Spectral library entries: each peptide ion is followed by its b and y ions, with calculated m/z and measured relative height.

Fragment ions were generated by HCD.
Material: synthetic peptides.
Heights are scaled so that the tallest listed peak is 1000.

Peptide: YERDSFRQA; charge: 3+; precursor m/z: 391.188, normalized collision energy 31
'504.75' '1000' y8++, '440.23' '280' y7++, '374.21' '150' y3+, '608.32' '120' y5+, '723.34' '120' y6+, '521.28' '110' y4+
'477.73' '60' b7++, '282.62' '30' b4++

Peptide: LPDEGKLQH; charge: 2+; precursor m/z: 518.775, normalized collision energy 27
'462.23' '1000' y8++, '156.08' '270' y1+, '826.41' '190' y7+, '881.47' '140' b8+, '923.46' '90' y8+, '582.34' '60' y5+
'711.38' '60' y6+, '413.71' '50' y7++, '211.14' '40' b2+, '455.21' '40' b4+, '326.17' '30' b3+, '640.33' '30' b6+
'284.14' '20' y2+, '397.22' '20' y3+

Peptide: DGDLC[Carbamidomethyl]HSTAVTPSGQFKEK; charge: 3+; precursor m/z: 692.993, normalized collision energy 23
'460.75' '1000' y8++, '920.48' '875' y8+, '579.25' '625' b11++, '511.27' '375' y9++, '528.72' '250' b10++, '957.37' '250' b9+
'1056.44' '250' b10+, '1157.49' '250' b11+, '1021.53' '125' y9+

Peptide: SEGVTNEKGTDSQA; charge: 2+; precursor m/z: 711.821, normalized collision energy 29
'949.42' '1000' y9+, '474.22' '210' b5+, '1118.50' '170' b11+, '1205.53' '130' b12+, '218.11' '110' y2+, '217.08' '90' b2+
'274.10' '90' b3+, '305.15' '70' y3+, '603.27' '70' b12++, '1206.56' '70' y12+, '373.17' '60' b4+, '706.34' '60' y7+
'475.21' '50' y9++, '559.75' '50' b11++, '588.26' '40' b6+, '667.30' '40' b13++, '717.30' '40' b7+, '835.38' '40' y8+
'1003.47' '40' b10+, '575.27' '30' y11++, '521.22' '20' y5+

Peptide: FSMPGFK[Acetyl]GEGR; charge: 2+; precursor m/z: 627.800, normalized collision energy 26
'445.23' '1000' y8++, '889.45' '580' y8+, '510.75' '270' y9++, '235.11' '100' b2+, '792.40' '70' y7+, '418.20' '50' y4+
'1020.49' '50' y9+, '588.31' '40' y5+, '232.14' '30' y2+, '735.38' '20' y6+, '1107.53' '20' y10+, '366.15' '10' b3+

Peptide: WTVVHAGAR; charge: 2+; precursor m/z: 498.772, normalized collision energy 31
'511.27' '1000' y5+, '610.34' '920' y6+, '709.41' '870' y7+, '175.12' '490' y1+, '810.46' '480' y8+, '374.21' '470' y4+
'405.73' '440' y8++, '355.21' '410' y7++, '288.13' '360' b2+, '256.14' '330' y5++, '305.67' '220' y6++, '303.18' '190' y3+
'387.20' '170' b3+, '486.27' '50' b4+, '623.33' '40' b5+, '246.16' '30' y2+, '694.37' '30' b6+, '376.20' '20' b7++

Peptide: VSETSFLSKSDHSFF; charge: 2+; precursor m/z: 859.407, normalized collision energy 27
'703.33' '1000' b13++, '954.43' '830' y8+, '776.87' '720' b14++, '809.87' '590' y14++, '659.82' '550' b12++, '1067.52' '510' y9+
'1214.58' '420' y10+, '1301.62' '390' y11+, '766.36' '380' y13++, '701.84' '370' y12++, '537.25' '250' y4+, '1318.63' '240' b12+
'1181.57' '210' b11+, '417.20' '200' b4+, '867.40' '200' y7+, '187.11' '190' b2+, '651.30' '190' b6+, '739.30' '180' y6+
'313.15' '160' y2+, '1402.66' '160' y12+, '166.09' '120' y1+, '400.19' '110' y3+, '316.15' '100' b3+, '764.38' '100' b7+
'652.27' '90' y5+, '1405.66' '80' b13+, '851.41' '70' b8+

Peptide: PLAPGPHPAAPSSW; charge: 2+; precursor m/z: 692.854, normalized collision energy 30
'211.14' '1000' b2+, '282.18' '790' b3+, '1103.53' '600' y11+, '476.21' '570' y4+, '205.10' '450' y1+, '292.13' '420' y2+
'909.49' '410' b10+, '670.37' '290' b7+, '1174.56' '280' y12+, '715.34' '200' y7+, '1093.58' '130' b12+, '1180.61' '130' b13+
'455.25' '100' b10++

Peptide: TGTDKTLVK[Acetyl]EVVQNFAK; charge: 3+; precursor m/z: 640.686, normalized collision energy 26
'706.39' '1000' y6+, '934.50' '950' y8+, '805.46' '690' y7+, '558.30' '630' b10++, '816.45' '610' b8+, '607.32' '520' y5+
'552.81' '490' y9++, '493.78' '330' b9++, '717.38' '310' b7+, '1104.60' '290' y9+, '986.55' '250' b9+, '1115.59' '240' b10+
'881.49' '230' y15++, '479.26' '200' y4+, '607.83' '190' b11++, '147.11' '80' y1+, '159.08' '80' b2+, '353.70' '80' y6++
'773.45' '80' y13++, '830.97' '80' y14++, '887.47' '70' b16++, '218.15' '60' y2+, '851.95' '60' b15++, '910.00' '60' y16++
'1214.66' '60' b11+, '365.22' '50' y3+, '602.34' '50' y10++